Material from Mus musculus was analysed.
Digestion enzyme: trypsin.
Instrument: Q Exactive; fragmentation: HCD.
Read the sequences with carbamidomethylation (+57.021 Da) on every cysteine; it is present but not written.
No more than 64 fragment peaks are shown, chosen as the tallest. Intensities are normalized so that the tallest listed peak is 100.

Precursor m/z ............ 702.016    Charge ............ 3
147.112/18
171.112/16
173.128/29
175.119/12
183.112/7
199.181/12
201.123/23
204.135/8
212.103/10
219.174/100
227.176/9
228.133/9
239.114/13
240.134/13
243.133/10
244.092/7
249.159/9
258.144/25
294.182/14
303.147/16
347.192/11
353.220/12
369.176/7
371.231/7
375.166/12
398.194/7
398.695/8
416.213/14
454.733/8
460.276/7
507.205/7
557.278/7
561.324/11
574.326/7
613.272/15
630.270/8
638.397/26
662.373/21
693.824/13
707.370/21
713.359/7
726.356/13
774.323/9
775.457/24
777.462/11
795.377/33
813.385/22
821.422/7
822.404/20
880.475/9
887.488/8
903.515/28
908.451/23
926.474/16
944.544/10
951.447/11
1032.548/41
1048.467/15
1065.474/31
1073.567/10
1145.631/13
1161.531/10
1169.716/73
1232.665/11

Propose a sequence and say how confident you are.
THPNYISIINEDGNEIFK (99%)

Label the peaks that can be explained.
147.112  y1
204.135  y3²⁺
239.114  b2
294.182  y2
375.166  internal PNY
398.194  b7-H2O²⁺
454.733  b8-H2O²⁺
613.272  b5
707.370  y6
726.356  b6
795.377  b7-H2O
813.385  b7
822.404  y7
908.451  b8-H2O
926.474  b8
951.447  y8
1048.467  y9-NH3
1065.474  y9
1161.531  y10-NH3